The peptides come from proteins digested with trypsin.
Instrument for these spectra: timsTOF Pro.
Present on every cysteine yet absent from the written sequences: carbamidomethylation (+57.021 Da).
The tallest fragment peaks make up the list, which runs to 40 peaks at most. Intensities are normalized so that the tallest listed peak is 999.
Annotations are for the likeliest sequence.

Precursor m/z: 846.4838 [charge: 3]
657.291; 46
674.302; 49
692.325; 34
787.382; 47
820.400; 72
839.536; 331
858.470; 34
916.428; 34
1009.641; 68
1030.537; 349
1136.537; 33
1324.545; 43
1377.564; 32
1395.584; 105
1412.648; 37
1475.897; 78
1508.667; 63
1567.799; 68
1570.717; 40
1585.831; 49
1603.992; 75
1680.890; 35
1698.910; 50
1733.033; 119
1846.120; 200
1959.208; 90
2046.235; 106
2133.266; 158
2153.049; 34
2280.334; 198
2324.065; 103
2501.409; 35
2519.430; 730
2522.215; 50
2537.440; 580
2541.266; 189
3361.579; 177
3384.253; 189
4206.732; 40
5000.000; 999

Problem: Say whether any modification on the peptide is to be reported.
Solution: No, none.

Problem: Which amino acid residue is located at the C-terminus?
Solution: Lysine, i.e. K.

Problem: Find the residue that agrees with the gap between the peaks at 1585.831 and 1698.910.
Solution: Subtraction gives 113.079, which matches the residue mass of leucine or isoleucine (L/I) (113.084).

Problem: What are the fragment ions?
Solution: 839.536 (y8), 1009.641 (y10 +GI), 1475.897 (y14), 1603.992 (y15 +K), 1733.033 (y16 +E), 1846.120 (y17 +L), 1959.208 (y18 +L), 2046.235 (y19 +S), 2133.266 (y20 +S), 2280.334 (y21 +F), 692.325 (b6), 1585.831 (b14), 1698.910 (b15 +I), 1680.890 (b15-H2O), 2537.440 (precursor)

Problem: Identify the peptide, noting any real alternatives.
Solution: QEFSSLLEKPQLQGIPVLVLGNK
Assignment confidence: 99%
Further peaks fit a co-eluting peptide: TLYNACMHAFDALPICALVDSR, charge 3, m/z 846.74; its peaks: 820.400 (y7), 1030.537 (y9), 1324.545 (b11), 1395.584 (b12), 1508.667 (b13), 2324.065 (y20)